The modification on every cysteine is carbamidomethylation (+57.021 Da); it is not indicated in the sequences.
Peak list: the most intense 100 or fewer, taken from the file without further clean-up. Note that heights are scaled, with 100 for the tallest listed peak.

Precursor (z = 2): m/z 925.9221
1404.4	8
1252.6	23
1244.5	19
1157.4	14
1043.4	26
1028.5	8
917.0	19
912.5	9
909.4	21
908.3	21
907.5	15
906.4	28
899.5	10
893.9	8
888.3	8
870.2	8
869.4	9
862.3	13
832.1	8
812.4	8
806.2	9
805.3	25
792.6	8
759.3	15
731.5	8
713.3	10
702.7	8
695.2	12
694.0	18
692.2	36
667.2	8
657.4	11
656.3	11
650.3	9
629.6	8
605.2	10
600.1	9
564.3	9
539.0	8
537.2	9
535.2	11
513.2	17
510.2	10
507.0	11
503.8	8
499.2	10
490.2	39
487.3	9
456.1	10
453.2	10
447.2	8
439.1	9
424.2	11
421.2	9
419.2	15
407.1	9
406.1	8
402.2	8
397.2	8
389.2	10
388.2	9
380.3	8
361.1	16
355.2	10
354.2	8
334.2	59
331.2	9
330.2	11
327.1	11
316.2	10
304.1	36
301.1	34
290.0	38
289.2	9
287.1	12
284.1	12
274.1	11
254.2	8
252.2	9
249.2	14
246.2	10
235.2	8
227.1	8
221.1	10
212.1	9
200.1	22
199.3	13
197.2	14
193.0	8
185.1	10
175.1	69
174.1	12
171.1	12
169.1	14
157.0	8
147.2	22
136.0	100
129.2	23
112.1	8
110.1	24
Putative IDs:
1. IGYICSNHTISDAEDR | very high
Mods: only the fixed ones
Monoisotopic mass: 1849.8265 Da
Matched intensity: 42%
Backbone bonds with an ion: 14 of 15
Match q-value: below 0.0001
Measured neutral mass: 1849.830 Da
Fragment assignments:
ion	m/z
H immonium	110.1
Y immonium	136.0
y1-H2O	157.0
b2	171.1
y1	175.1
y2	290.0
b3-H2O	316.2
b3	334.2
y3-NH3	402.2
y3 or a4	419.2
b4	447.2
y4	490.2
y5	605.2
y6	692.2
y13 2+	759.3
y7	805.3
y7 13C	806.2
y15 2+	869.4
y8-H2O	888.3
y8	906.4
y8 13C	907.5
p-H2O 2+	917.0
b9-H2O	1028.5
y9	1043.4
y10	1157.4
y11	1244.5

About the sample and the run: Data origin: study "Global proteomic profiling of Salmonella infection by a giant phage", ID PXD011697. The sample originates from Salmonella phage SPN3US. Sample details: material: cells; medium: M9CA medium with glucose. The sample was digested using trypsin. Run on Orbitrap Fusion Lumos. Low-resolution MS/MS; allow 0.5 m/z on fragment masses.